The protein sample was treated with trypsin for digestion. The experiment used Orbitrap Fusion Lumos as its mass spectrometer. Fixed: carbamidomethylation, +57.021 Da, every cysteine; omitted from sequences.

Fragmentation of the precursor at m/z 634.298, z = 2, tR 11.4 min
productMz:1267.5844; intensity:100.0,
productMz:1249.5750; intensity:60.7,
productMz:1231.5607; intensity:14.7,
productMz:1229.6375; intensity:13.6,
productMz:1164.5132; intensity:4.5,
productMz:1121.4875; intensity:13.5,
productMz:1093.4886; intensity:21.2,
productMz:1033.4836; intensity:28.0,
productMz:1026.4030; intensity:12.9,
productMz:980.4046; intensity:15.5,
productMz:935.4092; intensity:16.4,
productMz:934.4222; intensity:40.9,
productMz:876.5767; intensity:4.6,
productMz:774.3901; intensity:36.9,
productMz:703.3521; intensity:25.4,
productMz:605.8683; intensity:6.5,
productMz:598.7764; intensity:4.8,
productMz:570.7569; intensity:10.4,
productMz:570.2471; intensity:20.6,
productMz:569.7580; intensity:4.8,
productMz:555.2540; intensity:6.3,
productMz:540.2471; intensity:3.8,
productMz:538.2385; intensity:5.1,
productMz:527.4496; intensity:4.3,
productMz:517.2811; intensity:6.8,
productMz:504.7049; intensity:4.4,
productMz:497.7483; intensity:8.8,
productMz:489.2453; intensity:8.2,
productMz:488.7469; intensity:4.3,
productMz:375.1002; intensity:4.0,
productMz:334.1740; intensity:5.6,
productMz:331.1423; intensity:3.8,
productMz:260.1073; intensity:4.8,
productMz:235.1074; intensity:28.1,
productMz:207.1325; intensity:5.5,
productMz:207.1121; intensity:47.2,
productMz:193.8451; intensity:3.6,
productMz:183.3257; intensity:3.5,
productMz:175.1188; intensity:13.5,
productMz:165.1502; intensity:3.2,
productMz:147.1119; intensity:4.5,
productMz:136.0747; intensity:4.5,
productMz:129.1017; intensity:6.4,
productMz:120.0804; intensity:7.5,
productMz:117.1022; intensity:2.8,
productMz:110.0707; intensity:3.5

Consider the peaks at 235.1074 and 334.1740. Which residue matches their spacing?
Taking the difference yields 99.0666, in agreement with valine (V), residue mass 99.0684.

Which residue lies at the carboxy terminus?
Arginine (R).

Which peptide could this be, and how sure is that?
SFVCAWNLDR, probability 99%

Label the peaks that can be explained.
1267.5844 = precursor | 207.1121 = a2 | 934.4222 = y7 | 774.3901 = y6 | 235.1074 = b2 | 1033.4836 = y8 | 703.3521 = y5 | 1093.4886 = b9 | 175.1188 = y1 | 120.0804 = F immonium | 517.2811 = y4 | 334.1740 = b3 | 331.1423 = internal-VCA

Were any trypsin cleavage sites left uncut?
Zero missed sites.